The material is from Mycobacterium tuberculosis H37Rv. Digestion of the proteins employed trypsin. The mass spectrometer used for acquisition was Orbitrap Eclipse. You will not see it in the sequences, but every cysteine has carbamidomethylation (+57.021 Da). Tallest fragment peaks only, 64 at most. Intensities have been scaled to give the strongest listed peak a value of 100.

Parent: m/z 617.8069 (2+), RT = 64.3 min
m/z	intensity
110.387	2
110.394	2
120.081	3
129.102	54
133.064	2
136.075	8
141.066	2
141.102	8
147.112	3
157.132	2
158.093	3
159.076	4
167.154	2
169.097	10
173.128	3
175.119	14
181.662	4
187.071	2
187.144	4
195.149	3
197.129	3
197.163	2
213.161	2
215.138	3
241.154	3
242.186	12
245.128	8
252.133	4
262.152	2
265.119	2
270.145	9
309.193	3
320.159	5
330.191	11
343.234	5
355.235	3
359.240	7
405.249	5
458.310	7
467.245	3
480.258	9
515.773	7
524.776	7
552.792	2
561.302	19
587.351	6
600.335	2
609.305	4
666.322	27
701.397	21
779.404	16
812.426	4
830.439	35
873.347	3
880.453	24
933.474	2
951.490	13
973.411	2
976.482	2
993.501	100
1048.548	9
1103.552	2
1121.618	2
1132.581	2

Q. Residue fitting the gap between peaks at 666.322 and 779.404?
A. The distance between the peaks is 113.082, which fits the residue mass of leucine or isoleucine (L/I), 113.084.

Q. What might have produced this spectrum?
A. GEPATLGEFASR
Confidence: 0.99
Competing matches: none in contention

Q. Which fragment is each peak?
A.
| m/z | ion |
|---|---|
| 120.081 | imm F |
| 158.093 | y1-NH3 |
| 159.076 | a2 |
| 175.119 | y1 |
| 187.071 | b2 |
| 245.128 | y2-NH3 |
| 252.133 | PAT-H2O internal |
| 262.152 | y2 |
| 270.145 | PAT internal |
| 467.245 | y9-H2O++ |
| 480.258 | y4 |
| 515.773 | y10-H2O++ |
| 524.776 | y10++ |
| 609.305 | y5 |
| 666.322 | y6 |
| 779.404 | y7 |
| 880.453 | y8 |
| 933.474 | y9-H2O |
| 951.490 | y9 |
| 1048.548 | y10 |

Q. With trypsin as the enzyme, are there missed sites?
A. No.

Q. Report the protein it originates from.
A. Glycogen operon protein GlgX homolog (glgX, P9WQ25), residues 433 to 444.

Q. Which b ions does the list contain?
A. b2.